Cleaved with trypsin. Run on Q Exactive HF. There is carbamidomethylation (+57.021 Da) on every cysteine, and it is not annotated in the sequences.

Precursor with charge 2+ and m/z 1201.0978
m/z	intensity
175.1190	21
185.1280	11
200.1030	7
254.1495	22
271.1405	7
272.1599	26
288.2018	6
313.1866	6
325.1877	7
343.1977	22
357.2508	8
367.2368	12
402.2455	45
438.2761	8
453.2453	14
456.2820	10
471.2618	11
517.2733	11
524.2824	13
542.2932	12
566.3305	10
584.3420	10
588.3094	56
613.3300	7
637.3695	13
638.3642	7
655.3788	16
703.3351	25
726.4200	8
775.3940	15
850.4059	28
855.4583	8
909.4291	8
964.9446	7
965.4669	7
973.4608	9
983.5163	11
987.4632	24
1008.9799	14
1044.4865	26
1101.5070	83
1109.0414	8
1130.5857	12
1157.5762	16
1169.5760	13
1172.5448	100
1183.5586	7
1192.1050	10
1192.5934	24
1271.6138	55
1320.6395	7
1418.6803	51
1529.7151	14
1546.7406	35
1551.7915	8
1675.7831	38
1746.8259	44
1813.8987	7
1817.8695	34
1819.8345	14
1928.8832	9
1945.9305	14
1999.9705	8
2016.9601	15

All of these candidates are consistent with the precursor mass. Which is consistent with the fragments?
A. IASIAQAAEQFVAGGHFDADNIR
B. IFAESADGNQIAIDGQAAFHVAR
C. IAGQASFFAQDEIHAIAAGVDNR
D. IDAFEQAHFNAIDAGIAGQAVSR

Option: A; peptide: IASIAQAAEQFVAGGHFDADNIR. Matched ions (b and y): 35 for A, 1 for B, 3 for C and 1 for D.

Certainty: very high
Annotated peaks:
  175.12 y1
  288.20 y2
  402.25 y3
  517.27 y4
  588.31 y5
  703.34 y6
  850.41 y7
  987.46 y8
  1044.49 y9
  1101.51 y10
  1172.54 y11
  1271.61 y12
  1418.68 y13
  1546.74 y14
  1675.78 y15
  1746.83 y16
  1817.87 y17
  909.43 y17++
  1945.93 y18
  973.46 y18++
  2016.96 y19
  1008.98 y19++
  1109.04 y21++
  185.13 b2
  272.16 b3
  456.28 b5
  584.34 b6
  655.38 b7
  726.42 b8
  855.46 b9
  983.52 b10
  1130.59 b11
  1551.79 b16
  1813.90 b18
  1999.97 b20
  1529.72 y14-NH3
  1928.88 y18-NH3
  964.94 y18-NH3++
  254.15 b3-H2O
  367.24 b4-H2O
  438.28 b5-H2O
  566.33 b6-H2O
  637.37 b7-H2O
  1192.11 precursor-H2O++
  1192.59 precursor-NH3++
  200.10 int. AQ
  271.14 int. AQA
  313.19 int. IAQ
  343.20 int. ASIA